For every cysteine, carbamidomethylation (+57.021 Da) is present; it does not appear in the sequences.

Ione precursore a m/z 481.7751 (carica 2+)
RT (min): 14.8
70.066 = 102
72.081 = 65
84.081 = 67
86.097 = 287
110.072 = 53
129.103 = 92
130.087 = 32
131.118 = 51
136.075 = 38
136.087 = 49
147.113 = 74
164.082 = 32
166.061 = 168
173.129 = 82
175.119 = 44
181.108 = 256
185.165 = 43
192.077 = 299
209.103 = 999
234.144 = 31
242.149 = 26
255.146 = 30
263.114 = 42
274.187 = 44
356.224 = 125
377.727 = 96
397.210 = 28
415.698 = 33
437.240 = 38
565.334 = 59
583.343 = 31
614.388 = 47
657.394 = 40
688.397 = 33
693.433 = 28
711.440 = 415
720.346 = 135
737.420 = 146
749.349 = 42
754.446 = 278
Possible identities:
1. AHPPELK(carb)K 35%
Fragment assignments: 147.113 [y1] | 657.394 [y5] | 754.446 [y6] | 377.727 [y6^2] | 209.103 [b2] | 129.103 [y1-H2O] | 130.087 [y1-NH3] | 737.420 [y6-NH3] | 181.108 [a2] | 437.240 [internal PPEL] | 70.066 [immonium P] | 84.081 [immonium K-NH3] | 86.097 [immonium L/I] | 110.072 [immonium H]

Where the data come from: The sample was sourced from Homo sapiens. Conditions of this sample: treatment: bait: biotinylated LINC00955 RNA probe. Protein digestion was performed with trypsin. The peptide ions were fragmented by HCD; the mass spectrometer was Q Exactive HF.